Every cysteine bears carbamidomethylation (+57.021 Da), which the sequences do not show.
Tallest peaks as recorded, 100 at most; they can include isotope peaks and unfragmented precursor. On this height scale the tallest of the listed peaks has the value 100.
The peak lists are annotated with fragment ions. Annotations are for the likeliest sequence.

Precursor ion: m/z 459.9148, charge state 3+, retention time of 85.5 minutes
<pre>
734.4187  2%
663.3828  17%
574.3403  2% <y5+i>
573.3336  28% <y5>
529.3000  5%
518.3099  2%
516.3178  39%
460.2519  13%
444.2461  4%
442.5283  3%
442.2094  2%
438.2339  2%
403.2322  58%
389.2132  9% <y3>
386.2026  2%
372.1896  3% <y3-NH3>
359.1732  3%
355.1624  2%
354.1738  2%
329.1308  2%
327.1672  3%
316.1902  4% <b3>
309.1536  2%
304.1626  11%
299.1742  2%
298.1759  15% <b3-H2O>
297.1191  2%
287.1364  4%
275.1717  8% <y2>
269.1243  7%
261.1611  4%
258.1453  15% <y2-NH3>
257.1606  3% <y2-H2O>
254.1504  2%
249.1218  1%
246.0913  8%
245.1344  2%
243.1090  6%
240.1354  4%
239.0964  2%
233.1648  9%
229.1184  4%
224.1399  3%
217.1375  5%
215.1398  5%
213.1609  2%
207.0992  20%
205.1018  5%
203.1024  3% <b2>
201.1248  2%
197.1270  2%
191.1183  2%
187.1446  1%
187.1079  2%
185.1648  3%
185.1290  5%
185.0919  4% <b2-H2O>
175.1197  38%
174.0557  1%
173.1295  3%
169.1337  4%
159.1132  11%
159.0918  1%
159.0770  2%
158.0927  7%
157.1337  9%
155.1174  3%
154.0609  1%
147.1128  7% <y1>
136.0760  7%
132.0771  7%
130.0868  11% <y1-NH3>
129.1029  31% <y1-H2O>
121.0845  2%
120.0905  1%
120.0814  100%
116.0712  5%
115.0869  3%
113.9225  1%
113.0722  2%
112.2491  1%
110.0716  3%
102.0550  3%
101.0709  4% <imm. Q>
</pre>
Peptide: TTLMNMILANQK
Reliability: 99%
Mods: none; Formula: C58H104N16O18S2; Bonds covered: 6 of 11; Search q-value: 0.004; Observed mass: 1376.723 Da

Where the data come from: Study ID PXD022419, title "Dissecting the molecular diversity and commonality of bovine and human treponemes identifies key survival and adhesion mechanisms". Sample details: organism: Treponema sp. T19; material: cell pellet. Digested with trypsin. The instrument was Q Exactive.